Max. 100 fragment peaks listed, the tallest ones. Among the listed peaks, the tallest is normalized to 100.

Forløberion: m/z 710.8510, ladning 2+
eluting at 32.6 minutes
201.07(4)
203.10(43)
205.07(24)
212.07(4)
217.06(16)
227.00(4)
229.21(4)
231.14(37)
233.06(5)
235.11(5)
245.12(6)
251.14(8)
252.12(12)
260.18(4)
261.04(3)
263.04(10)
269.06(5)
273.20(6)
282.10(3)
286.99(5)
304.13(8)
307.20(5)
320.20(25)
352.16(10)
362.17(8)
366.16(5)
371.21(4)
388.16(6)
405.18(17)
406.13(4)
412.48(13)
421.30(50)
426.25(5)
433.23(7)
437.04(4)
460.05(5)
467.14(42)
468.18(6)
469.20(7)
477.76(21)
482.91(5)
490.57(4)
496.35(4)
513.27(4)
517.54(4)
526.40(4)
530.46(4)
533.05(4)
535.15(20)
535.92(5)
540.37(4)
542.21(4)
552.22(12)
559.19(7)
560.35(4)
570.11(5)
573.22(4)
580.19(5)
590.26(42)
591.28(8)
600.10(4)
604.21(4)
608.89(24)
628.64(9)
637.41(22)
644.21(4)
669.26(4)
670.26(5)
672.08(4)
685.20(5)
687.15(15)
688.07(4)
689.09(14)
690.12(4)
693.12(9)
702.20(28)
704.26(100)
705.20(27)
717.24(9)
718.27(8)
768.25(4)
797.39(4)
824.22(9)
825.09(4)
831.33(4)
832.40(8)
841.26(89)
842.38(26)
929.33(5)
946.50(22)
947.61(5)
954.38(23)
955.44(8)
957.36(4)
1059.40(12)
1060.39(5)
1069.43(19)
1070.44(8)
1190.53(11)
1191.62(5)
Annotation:
260.18 y2
604.21 y5
832.40 y7
946.50 y8
1059.40 y9
1190.53 y10
231.14 b2
362.17 b3
371.21 y3-H2O
203.10 a2
947.61 y8 iso1
1060.39 y9 iso1
1191.62 y10 iso1
Proposed sequence: MVMINNNNTELK - strong, 90%
Elemental formula: C58H101N17O20S2
Precursor error: +1.7 ppm
Intensity explained: 14%
Bond coverage: 6 of 11
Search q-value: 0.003
Protein: Oligopeptide-binding protein OppA (oppA, P24141)
Observed mass: 1419.687 Da

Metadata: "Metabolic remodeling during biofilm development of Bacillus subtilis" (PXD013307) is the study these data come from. The material is from Bacillus subtilis subsp. subtilis NCIB 3610 = ATCC 6051 = DSM 10. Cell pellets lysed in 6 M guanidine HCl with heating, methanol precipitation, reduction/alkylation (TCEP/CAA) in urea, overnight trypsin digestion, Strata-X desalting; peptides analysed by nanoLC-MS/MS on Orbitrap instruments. The sample: strain: NCIB 3610; material: pellicle biofilm cells; time: 32 h. Digest: trypsin. Tandem mass spectra were obtained by HCD. Expect fragment mass errors of up to 0.5 m/z.